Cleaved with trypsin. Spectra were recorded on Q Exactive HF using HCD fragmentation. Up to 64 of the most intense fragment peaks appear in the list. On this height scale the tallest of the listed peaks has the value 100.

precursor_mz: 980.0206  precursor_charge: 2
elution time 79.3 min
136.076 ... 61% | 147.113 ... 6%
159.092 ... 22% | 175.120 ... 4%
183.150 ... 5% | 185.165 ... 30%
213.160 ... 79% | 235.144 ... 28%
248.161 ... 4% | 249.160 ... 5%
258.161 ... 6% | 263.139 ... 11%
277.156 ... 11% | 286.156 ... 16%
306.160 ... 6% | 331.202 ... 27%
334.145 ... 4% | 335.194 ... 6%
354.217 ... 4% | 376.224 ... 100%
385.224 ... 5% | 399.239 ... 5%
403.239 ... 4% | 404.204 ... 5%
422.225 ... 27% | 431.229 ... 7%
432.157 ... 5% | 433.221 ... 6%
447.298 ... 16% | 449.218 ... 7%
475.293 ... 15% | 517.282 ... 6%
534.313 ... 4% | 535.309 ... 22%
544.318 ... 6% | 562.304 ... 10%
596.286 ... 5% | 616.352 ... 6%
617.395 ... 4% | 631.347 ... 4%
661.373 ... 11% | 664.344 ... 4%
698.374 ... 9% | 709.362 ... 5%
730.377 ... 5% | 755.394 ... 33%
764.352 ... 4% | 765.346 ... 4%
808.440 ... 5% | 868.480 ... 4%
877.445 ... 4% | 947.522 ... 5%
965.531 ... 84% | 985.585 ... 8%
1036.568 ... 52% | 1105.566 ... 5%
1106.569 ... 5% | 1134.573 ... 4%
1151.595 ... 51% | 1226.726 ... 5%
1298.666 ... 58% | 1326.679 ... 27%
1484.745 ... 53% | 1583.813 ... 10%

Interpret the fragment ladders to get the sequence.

Precursor m/z 980.0206 at 2+ works out to 1958.027 Da neutral mass.

y ions, from the C-terminus, starting at water plus a proton (19.018):
y1 147.113: +128.095 = K
y2 248.161: +101.048 = T
y3 335.194: +87.033 = S
y4 422.225: +87.031 = S
y5 535.309: +113.084 = L/I
y6 698.374: +163.065 = Y
y7 755.394: +57.020 = G
y8 868.480: +113.086 = L/I
y9 965.531: +97.051 = P
y10 1036.568: +71.037 = A
y11 1151.595: +115.027 = D
y12 1298.666: +147.071 = F
y13 1484.745: +186.079 = W
y14 1583.813: +99.068 = V
Interval from the last y ion to the full peptide (MH+): 375.22 = an unresolved gap

The b ions, taken from the N-terminus, build up from a proton (1.007):
b2 213.160: +212.153 = a gap consistent with L/I + V
b3 376.224: +163.064 = Y
b4 475.293: +99.069 = V
b5 661.373: +186.080 = W
b6 808.440: +147.067 = F

Sequence with mass gaps: {212.153}YVWFDAPLGYLSSTK. I and L are not distinguished.

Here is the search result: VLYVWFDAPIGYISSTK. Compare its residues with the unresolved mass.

212.153 = VL (calculated 212.152)
Total: 1958.019 Da calculated, 1958.027 Da from the precursor.

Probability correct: 0.99
Identified fragments:
b3	376.22
y9	965.53
b2	213.16
Y immonium	136.08
y12	1298.67
y13	1484.75
y10	1036.57
y11	1151.60
y7	755.39
a2	185.17
YV-CO internal	235.14
y4	422.23
y5	535.31
W immonium	159.09
VW internal	286.16
a4	447.30
b4	475.29
LY internal	277.16
b5	661.37
YV internal	263.14
y14	1583.81
LYVW internal	562.30
y6	698.37
YVW internal	449.22
PIGY internal	431.23
PIGYI internal	544.32
VW-CO internal	258.16
y3	335.19
VWF internal	433.22
y1	147.11
y9-H2O	947.52
YVWF internal	596.29
b6	808.44
LY-CO internal	249.16
y11-NH3	1134.57
y2	248.16
PIGYIS internal	631.35
y8	868.48